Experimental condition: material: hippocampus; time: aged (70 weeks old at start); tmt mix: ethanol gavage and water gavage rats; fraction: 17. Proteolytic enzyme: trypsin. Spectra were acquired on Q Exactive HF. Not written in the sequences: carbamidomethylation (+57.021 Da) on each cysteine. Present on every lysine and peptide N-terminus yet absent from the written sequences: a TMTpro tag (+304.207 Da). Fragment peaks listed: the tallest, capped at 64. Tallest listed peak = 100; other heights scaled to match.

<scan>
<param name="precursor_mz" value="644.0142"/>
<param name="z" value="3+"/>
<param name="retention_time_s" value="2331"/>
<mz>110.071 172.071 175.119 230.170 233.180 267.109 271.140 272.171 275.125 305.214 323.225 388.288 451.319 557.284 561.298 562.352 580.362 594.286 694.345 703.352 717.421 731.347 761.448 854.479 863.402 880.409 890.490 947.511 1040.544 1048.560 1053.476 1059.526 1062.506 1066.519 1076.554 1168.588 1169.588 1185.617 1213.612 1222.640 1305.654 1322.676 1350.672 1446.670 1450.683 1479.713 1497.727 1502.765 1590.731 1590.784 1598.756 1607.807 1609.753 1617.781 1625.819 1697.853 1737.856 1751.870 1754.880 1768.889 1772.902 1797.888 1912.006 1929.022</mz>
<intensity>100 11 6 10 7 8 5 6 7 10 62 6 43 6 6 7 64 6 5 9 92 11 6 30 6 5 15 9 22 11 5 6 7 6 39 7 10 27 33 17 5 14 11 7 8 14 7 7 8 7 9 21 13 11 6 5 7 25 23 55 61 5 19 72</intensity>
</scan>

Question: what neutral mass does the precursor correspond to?
Take the m/z, subtract 1.00728, multiply what remains by 3, and you get 1929.021 Da.

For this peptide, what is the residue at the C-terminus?
K, lysine.

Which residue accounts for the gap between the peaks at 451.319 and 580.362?
It works out to 129.043, which fits glutamate (E) (residue mass 129.043).

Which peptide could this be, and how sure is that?
NGVSVEGEHHEK, very high

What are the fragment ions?
110.07  Imm-H
267.11  internal EH
275.13  internal HH
305.21  cleaved tag
451.32  y1
562.35  y2-H2O
580.36  y2
717.42  y3
761.45  b5
854.48  y4
890.49  b6
947.51  b7
1040.54  y6
1048.56  a8
1059.53  b8-NH3
1076.55  b8
1169.59  y7
1185.62  a9
1213.61  b9
1322.68  a10
1350.67  b10
1479.71  b11

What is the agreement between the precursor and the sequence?
The error is +0.3 ppm relative to the theoretical m/z of 644.0140.

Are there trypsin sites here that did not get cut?
No, none.